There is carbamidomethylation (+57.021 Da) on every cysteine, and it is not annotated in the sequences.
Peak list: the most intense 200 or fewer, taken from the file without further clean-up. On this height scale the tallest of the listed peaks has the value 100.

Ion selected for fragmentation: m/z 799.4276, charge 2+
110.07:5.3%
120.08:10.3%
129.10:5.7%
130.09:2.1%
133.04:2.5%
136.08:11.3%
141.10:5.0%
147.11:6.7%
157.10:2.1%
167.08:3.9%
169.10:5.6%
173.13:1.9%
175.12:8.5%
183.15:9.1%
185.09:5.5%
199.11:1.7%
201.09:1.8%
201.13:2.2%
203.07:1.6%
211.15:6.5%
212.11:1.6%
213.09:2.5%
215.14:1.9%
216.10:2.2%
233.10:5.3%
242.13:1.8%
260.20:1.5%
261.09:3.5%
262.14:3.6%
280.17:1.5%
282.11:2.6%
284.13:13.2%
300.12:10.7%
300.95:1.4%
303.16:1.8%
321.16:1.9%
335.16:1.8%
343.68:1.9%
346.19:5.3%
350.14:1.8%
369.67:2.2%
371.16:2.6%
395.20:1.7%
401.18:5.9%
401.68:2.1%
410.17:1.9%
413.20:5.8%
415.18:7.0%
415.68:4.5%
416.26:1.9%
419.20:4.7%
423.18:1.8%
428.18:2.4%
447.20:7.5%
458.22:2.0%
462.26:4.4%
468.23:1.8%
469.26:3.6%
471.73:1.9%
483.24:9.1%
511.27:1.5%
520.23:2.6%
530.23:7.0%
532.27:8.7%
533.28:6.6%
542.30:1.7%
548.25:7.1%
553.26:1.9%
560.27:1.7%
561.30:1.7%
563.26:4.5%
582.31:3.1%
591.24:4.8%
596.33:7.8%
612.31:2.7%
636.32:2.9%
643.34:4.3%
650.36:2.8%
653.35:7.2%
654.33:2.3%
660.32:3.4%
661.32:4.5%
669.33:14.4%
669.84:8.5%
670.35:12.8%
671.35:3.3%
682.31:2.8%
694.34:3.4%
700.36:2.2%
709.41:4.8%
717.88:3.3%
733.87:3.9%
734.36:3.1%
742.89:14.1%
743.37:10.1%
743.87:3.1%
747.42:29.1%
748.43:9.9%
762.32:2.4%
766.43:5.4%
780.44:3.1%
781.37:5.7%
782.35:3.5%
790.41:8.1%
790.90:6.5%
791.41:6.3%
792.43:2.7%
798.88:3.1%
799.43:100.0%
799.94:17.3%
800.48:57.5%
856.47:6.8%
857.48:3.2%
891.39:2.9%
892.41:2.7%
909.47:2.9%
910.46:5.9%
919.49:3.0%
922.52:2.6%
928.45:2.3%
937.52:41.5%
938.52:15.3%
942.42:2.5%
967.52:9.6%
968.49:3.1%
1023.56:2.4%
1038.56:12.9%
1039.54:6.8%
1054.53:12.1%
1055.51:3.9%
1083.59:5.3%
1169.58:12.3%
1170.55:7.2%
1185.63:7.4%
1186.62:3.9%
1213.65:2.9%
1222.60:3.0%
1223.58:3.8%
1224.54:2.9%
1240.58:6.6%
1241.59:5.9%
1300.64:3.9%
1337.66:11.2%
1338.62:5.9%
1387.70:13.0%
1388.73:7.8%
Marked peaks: y1 +K at 147.11; y2 +D at 262.14; y4 +SL at 462.26; y5 +A at 533.28; y6 +H at 670.35; y9 +PAV at 937.52; y9(2+) at 469.26; y10 +T at 1038.56; y11 +F at 1185.63; y12 +D at 1300.64; y13 +S at 1387.70; y13(2+) at 694.34; y14(2+) +P at 742.89; b2 +LP at 211.15; b4 +SD at 413.20; b5 +F at 560.27; b6 +T at 661.32; b12 at 1223.58; b12(2+) at 612.31; y1-18 at 129.10; y1-17 at 130.09; y9-18 at 919.49; y10-17(2+) at 511.27; y14-18(2+) at 733.87; b3-18 at 280.17; b4-18 at 395.20; b9-18 at 910.46; a2 at 183.15; precursor-18(2+) at 790.41; int. PSD-18 at 282.11; int. PSD at 300.12; int. SDF at 350.14; H immonium at 110.07; F immonium at 120.08; y6 isotope at 671.35; y14-18(2+) isotope at 734.36; precursor-18(2+) isotope at 790.90; precursor-18(2+) 2nd isotope at 791.41; y9 isotope at 938.52
Best candidate: LPSDFTPAVHASLDK
Assignment confidence: 0.99
Molecular formula: C72H112N18O23
Calculated monoisotopic mass: 1596.8148 Da
Mass error: +16.2 ppm
Intensity explained: 29%
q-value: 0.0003
Source protein: Hemoglobin subunit alpha (HBA, P01966)
Residues: 114-128
Measured neutral mass: 1596.841 Da
Peptide ends: one end was not made by the enzyme
Residues whose order the peaks leave open: P7-V9

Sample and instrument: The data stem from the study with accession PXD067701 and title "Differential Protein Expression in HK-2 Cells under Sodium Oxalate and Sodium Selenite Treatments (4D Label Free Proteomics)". The sample was prepared from Homo sapiens. Conditions of this sample: strain: HK-2; material: cells; treatment: sodium oxalate. Proteins were digested with trypsin. Fragmentation was carried out by HCD, with Q Exactive as the instrument.